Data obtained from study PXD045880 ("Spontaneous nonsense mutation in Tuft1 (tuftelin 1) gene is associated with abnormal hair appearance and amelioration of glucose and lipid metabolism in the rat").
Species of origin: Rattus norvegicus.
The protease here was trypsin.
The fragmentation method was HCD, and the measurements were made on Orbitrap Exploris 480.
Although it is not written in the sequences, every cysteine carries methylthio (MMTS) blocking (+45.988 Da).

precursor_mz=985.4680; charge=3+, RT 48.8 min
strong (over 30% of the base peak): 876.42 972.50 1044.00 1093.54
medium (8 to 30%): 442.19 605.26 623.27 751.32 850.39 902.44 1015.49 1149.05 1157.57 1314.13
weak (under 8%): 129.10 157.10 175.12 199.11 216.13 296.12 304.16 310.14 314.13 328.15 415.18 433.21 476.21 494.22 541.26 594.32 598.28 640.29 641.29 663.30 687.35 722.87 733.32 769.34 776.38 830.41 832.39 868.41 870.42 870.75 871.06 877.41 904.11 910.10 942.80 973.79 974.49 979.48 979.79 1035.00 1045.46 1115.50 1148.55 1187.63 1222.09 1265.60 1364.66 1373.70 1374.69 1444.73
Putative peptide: EPTPSEQVGPEGSGSAAGESKPVLTEEER (0.99)
Modified residues: none
Chemical formula: C122H196N34O51
Explained intensity: 86%
Bonds covered: 19 of 28
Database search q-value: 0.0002
Order not fixed by the main ion series: E1-P2, P10-E11, G12-S13, G14-A16, G18-E19, S20-K21, P22-V23, T25-E26
Peak assignments:
* 129.10 = int(VG-CO)
* 157.10 = int(VG)
* 175.12 = y1
* 199.11 = a2
* 216.13 = int(SK)
* 296.12 = int(PSE-H2O)
* 304.16 = y2
* 310.14 = b3-H2O
* 314.13 = int(PSE)
* 328.15 = b3
* 415.18 = int(TPSE)
* 433.21 = y3
* 442.19 = int(PSEQ)
* 494.22 = b5-H2O
* 541.26 = int(PSEQV)
* 594.32 = y10(2+)
* 598.28 = int(PSEQVG)
* 623.27 = b6-H2O
* 640.29 = int(PTPSEQ)
* 641.29 = b6
* 663.30 = y5
* 687.35 = y12(2+)
* 722.87 = y13(2+)
* 751.32 = b7-H2O
* 769.34 = b7
* 776.38 = y6
* 830.41 = y16(2+)
* 850.39 = b8-H2O
* 868.41 = b8
* 876.42 = y26(3+)
* 902.44 = y18(2+)
* 972.50 = y8
* 979.48 = precursor-H2O(3+)
* 979.79 = precursor-NH3(3+)
* 1015.49 = y20(2+)
* 1035.00 = y21-H2O(2+)
* 1044.00 = y21(2+)
* 1093.54 = y22(2+)
* 1148.55 = y23-H2O(2+)
* 1149.05 = y23-NH3(2+)
* 1157.57 = y23(2+)
* 1187.63 = y10
* 1222.09 = y24(2+)
* 1265.60 = y25(2+)
* 1314.13 = y26(2+)
* 1364.66 = y27(2+)
* 1373.70 = y12
* 1444.73 = y13